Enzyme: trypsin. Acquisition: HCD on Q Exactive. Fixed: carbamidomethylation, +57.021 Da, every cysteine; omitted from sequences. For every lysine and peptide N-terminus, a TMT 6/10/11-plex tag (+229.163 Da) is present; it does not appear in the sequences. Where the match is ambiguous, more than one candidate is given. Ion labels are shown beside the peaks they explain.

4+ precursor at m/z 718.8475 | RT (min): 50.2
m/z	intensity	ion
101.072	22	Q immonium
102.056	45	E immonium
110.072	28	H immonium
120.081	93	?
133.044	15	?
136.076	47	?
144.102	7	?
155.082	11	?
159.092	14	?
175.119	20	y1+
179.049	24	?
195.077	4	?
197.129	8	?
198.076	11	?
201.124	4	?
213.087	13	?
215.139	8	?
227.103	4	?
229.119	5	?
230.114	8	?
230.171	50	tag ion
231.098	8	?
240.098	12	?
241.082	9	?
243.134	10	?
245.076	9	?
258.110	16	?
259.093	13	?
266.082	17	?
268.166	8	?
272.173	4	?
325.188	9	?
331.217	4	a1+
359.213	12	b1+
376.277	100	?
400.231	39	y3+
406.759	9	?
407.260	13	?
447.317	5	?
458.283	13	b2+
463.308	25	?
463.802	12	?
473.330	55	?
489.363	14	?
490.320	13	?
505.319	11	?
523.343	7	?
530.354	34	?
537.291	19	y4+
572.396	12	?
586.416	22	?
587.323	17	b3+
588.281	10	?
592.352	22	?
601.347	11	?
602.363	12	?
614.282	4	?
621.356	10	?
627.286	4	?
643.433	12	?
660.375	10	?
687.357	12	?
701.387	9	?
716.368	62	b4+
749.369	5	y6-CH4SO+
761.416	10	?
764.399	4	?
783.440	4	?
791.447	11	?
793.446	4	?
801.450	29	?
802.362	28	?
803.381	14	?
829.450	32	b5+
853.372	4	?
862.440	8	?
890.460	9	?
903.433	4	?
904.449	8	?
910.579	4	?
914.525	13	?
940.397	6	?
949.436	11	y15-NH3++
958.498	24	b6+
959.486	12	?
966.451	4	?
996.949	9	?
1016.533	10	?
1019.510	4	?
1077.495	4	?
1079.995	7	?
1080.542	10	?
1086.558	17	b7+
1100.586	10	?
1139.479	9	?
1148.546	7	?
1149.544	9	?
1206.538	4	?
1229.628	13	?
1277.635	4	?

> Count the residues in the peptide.
The peptide has 21 residues.

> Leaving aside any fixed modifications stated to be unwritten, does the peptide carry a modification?
Yes. On the peptide: oxidation on M13 and oxidation on M16.

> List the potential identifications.
EVEELEQLTQQLM[+15.9949]QDM[+15.9949]EHPQR, probability 0.99

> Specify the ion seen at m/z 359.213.
The ion b1+ gives the peak at m/z 359.213; it corresponds to the first residue (E), charge 1+.